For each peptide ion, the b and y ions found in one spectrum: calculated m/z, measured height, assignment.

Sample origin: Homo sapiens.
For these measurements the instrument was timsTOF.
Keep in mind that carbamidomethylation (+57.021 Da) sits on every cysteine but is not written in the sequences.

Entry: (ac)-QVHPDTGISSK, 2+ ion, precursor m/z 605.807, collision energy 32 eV
270.145	48	b(2)
321.177	35	y(3)
407.204	42	b(3)
491.282	50	y(5)
592.330	49	y(6)
619.283	19	b(5)
777.353	38	b(7)
804.410	100	y(8)
890.437	33	b(8)
941.469	37	y(9)
977.469	32	b(9)
1064.501	35	b(10)

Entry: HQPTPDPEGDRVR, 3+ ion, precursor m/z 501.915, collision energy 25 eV
266.125	65	b(2)
414.720	95	y(7)++
430.288	30	y(3)
464.225	49	b(4)
472.233	54	y(8)++
520.760	54	y(9)++
571.283	95	y(10)++
602.337	58	y(5)
619.810	100	y(11)++
676.305	47	b(6)
683.839	45	y(12)++
731.379	23	y(6)
828.432	51	y(7)

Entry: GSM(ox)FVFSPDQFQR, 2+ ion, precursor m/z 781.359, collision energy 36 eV
292.096	18	b(3)
439.165	17	b(4)
538.233	61	b(5)
578.305	21	y(4)
685.301	18	b(6)
693.331	18	y(5)
772.333	36	b(7)
790.384	100	y(6)
877.416	31	y(7)
984.413	11	b(9)
1024.485	50	y(8)
1123.553	31	y(9)
1270.621	12	y(10)

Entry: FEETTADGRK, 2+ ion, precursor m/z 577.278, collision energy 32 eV
277.118	100	b(2)
360.235	30	y(3)
406.161	23	b(3)
475.262	34	y(4)
507.209	23	b(4)
546.299	21	y(5)
647.347	38	y(6)
748.395	45	y(7)
794.320	11	b(7)
877.437	86	y(8)
1006.480	44	y(9)
1007.443	14	b(9)

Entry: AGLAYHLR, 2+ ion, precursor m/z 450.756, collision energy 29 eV
242.150	9	b(3)
288.203	6	y(2)
425.262	12	y(3)
588.325	100	y(4)
613.309	2	b(6)
659.362	86	y(5)
772.446	15	y(6)
829.468	12	y(7)

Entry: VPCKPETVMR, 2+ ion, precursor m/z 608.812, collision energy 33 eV
357.159	82	b(3)
485.254	55	b(4)
582.307	88	b(5)
635.318	29	y(5)
711.349	35	b(6)
732.371	100	y(6)
860.466	62	y(7)
1020.497	49	y(8)
1042.506	59	b(9)

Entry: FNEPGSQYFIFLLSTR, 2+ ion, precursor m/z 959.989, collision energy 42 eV
262.119	44	b(2)
363.199	40	y(3)
391.161	64	b(3)
476.283	70	y(4)
545.235	71	b(5)
632.267	100	b(6)
736.435	85	y(6)
760.326	85	b(7)
849.519	42	y(7)
923.389	30	b(8)
996.588	28	y(8)
1159.651	49	y(9)
1183.542	80	b(10)
1528.816	40	y(13)

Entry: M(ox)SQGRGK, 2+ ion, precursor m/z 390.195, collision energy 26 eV
363.133	70	b(3)
417.257	91	y(4)
545.315	100	y(5)
632.347	39	y(6)
633.277	54	b(6)

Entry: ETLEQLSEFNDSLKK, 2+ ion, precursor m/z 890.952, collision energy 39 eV
601.283	89	b(5)
704.394	71	y(6)
714.367	74	b(6)
851.462	67	y(7)
980.505	100	y(8)
1067.537	59	y(9)
1306.580	54	b(11)

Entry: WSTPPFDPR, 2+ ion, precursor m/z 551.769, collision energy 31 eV
272.172	73	y(2)
472.219	42	b(4)
534.267	100	y(4)
631.320	28	y(5)
728.373	38	y(6)
829.420	47	y(7)
831.367	48	b(7)
916.452	88	y(8)
928.420	71	b(8)